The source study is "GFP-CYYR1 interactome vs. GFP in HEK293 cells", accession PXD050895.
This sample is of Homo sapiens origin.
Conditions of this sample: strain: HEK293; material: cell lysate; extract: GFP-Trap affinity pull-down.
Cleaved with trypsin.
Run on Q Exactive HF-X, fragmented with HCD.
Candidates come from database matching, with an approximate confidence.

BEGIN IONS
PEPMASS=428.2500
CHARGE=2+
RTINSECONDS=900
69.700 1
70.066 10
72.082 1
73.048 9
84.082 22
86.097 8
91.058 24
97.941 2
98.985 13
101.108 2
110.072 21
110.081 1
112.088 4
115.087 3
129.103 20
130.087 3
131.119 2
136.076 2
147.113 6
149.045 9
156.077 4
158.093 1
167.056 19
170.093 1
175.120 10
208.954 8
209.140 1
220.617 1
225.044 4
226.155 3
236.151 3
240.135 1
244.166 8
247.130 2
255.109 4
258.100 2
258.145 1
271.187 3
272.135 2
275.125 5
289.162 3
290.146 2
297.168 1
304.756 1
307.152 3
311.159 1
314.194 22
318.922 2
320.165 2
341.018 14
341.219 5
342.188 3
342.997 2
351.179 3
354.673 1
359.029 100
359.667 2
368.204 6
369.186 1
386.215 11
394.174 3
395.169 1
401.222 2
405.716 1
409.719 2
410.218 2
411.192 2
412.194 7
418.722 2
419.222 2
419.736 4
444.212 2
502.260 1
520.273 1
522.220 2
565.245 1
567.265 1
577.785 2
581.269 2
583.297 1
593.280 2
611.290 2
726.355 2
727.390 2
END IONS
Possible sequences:
1. KEKEPPK (confidence 90%)
Mods: none
Cleavages seen: 4 of 6
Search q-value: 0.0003
Annotated peaks: 147.113 is y1 | 244.166 is y2 | 341.219 is y3 | 258.145 is b2 | 129.103 is y1-H2O | 130.087 is y1-NH3 | 226.155 is y2-H2O | 240.135 is b2-H2O | 101.108 is a1 | 419.736 is precursor-NH3^2+ | 70.066 is imm P | 84.082 is imm K-NH3